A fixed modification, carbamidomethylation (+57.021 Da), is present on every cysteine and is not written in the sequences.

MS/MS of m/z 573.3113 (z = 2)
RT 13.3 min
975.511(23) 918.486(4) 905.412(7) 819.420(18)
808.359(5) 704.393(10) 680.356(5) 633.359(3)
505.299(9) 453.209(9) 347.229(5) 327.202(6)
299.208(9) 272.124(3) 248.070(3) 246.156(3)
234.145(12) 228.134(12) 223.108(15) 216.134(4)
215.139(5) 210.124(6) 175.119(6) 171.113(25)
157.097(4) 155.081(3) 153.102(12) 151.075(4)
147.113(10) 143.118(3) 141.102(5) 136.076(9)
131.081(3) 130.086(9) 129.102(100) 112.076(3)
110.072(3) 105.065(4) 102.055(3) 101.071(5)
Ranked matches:
- [Acetyl]-KGVDAQGTLSK (99%)
Calculated mass: 1144.6088 Da | Protein match: Myelin basic protein (MBP, P02686) | Residues: 276-286 | Protein's organism: Homo sapiens | Observed mass: 1144.608 Da | Stretches of unproven order: G7-T8
Ion assignments: 101.071 imm Q, 129.102 y1-H2O, 130.086 y1-NH3, 143.118 a1, 147.113 y1, 157.097 int. GV, 171.113 b1, 210.124 b2-H2O, 215.139 int. TL, 216.134 y2-H2O, 228.134 b2, 234.145 y2, 272.124 int. GVD, 299.208 a3, 327.202 b3, 347.229 y3, 505.299 y5, 633.359 y6, 704.393 y7, 819.420 y8, 918.486 y9, 975.511 y10

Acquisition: Sample source (organism): Homo sapiens. The sample: run type: fraction series; material: post-mortem brain tissue; clinical group: dementia; fraction: ERLIC fraction 07. The spectra were recorded with HCD fragmentation.